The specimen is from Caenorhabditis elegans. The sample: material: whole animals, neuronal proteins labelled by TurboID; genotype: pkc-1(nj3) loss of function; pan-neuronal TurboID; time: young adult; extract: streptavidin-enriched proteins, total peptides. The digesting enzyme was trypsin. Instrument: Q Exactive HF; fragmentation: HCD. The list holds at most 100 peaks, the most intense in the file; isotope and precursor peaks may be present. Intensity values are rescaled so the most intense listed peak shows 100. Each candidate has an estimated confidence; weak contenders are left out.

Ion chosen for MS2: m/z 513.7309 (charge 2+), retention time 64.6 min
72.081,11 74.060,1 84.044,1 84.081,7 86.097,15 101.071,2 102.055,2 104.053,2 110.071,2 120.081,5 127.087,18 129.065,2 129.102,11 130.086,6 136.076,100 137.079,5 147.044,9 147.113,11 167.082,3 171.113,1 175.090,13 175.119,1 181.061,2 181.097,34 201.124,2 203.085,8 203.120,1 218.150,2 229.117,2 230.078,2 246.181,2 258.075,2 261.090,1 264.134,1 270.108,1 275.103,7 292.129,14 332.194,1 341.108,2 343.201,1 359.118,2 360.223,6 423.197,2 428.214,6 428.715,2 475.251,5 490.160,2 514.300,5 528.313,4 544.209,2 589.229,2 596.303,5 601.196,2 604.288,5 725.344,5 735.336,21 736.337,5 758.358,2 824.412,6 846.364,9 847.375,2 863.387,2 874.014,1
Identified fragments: 147.113 y(1) +K, 246.181 y(2) +V, 360.223 y(3) +N, 475.251 y(4) +D, 604.288 y(5) +E, 735.336 y(6) +M, 863.387 y(7) +Q, 292.129 b(2) +YQ, 129.102 y(1)-H2O, 130.086 y(1)-NH3, 343.201 y(3)-NH3, 846.364 y(7)-NH3, 423.197 y(7)-H2O^2, 275.103 b(2)-NH3, 264.134 a(2), 230.078 int. DN, 261.090 int. ME, 341.108 int. EDN-H2O, 359.118 int. EDN, 490.160 int. MEDN, 72.081 immonium V, 84.044 immonium E-H2O, 84.081 immonium K-NH3, 101.071 immonium Q, 102.055 immonium E, 104.053 immonium M, 136.076 immonium Y, 137.079 immonium Y isotope, 736.337 y(6) isotope, 847.375 y(7)-NH3 isotope
Call: YQMEDNVK, 0.99
Modifications: none; Precursor error: -1.5 ppm; Explained intensity: 60%; Bond coverage: 7 of 7; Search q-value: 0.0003; Protein's organism: Caenorhabditis elegans; Precursor neutral mass: 1025.447 Da; Residues the ladder does not order: none
Looks chimeric with: AMVETYNAK (2+, m/z 513.75): 203.085 b(2), 218.150 y(2), 332.194 y(3), 596.303 y(5), 725.344 y(6), 824.412 y(7)